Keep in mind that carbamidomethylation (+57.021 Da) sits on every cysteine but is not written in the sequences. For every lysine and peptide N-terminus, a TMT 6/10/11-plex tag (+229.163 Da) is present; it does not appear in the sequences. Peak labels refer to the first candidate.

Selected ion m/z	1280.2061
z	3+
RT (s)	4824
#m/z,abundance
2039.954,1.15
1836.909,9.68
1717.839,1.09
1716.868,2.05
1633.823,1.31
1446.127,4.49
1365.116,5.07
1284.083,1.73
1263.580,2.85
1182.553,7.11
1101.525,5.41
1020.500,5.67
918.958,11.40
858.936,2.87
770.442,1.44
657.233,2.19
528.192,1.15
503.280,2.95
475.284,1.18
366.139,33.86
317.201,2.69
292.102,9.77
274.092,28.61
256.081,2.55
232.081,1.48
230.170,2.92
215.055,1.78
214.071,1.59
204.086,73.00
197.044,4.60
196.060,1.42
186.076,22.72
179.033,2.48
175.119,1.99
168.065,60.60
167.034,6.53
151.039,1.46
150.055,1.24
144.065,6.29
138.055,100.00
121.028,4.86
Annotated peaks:
* 175.12 = y1 +R
* 317.20 = b1 +S
* 503.28 = b2 +W
* 770.44 = b5 +PAV
* 1101.53 = b8 +GNC
* 475.28 = a2
* 138.06 = HexNAc fragment
* 144.07 = HexNAc fragment
* 168.07 = HexNAc-2H2O
* 186.08 = HexNAc-H2O
* 204.09 = HexNAc
* 274.09 = NeuAc-H2O
* 292.10 = NeuAc
* 366.14 = HexHexNAc
* 528.19 = Hex2HexNAc
* 657.23 = HexHexNAcNeuAc
* 918.96 = Y1^2
* 1020.50 = Y2^2
* 1182.55 = Y4^2
* 1263.58 = Y5^2
* 1633.82 = Y0
* 1836.91 = Y1
* 230.17 = intact tag
Candidate sequences: {"SWPAVGN(HexNAc4Hex5NeuAc2)CSSAIR": "90%"}
PTMs: an N-glycan of composition HexNAc4Hex5NeuAc2 on N7
Calculated mass: 3837.5970 Da
Matched intensity: 89%
Cleavages seen: 5 of 12
From protein: Hemopexin (HPX, Q3SZV7)
Position in protein: 182-194
Organism: Bos taurus
Residues whose order the peaks leave open: P3-V5, G6-C8, S9-I12

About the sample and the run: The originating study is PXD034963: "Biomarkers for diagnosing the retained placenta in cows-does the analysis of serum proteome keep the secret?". Sample from Bos taurus. The proteins were cleaved with trypsin. MS used: Q Exactive.